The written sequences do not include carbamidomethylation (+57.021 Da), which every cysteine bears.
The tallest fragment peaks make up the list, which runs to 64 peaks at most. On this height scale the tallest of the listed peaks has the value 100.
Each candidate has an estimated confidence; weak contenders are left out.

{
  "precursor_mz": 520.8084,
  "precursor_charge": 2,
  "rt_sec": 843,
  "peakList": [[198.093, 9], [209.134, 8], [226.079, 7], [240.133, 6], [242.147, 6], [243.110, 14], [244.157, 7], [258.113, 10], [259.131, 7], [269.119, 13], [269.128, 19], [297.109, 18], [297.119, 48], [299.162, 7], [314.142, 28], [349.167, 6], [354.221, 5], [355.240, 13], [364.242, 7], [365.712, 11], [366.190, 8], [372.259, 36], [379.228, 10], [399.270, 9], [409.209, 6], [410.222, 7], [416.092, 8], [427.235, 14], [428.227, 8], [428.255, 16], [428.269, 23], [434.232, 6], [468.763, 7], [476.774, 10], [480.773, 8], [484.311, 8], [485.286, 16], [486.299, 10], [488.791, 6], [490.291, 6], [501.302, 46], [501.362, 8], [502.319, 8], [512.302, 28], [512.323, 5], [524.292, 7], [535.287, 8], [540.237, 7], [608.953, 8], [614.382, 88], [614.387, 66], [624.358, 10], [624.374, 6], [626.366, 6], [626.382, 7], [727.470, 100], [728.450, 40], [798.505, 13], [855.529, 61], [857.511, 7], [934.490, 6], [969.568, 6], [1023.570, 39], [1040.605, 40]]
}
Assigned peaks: b3-NH3 (226.079), int. GAL (242.147), b3 (243.110), b4-NH3 (297.119), b4 (314.142), y3-NH3 (355.240), y6^2+ (364.242), y3 (372.259), b5 (427.235), y8^2+ (428.269), y9-NH3^2+ (476.774), int. LIEK (484.311), y9^2+ (485.286), y4 (501.302), p-NH3^2+ (512.302), y5 (614.387), y6 (727.470), y7 (798.505), y8 (855.529), y9 (969.568), p (1040.605)
Best match: ANGALIEKPK
Estimated confidence: confident, 99%
Error: -0.3 ppm
Organism: Caulobacter vibrioides
Order not shown by the fragments: K8-K10

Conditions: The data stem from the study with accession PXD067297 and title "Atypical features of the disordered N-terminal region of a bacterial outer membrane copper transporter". This sample is of Caulobacter vibrioides NA1000 origin. Sample details: strain: NA1000; medium: PYE. Digestion was done with trypsin. Instrument | timsTOF Pro.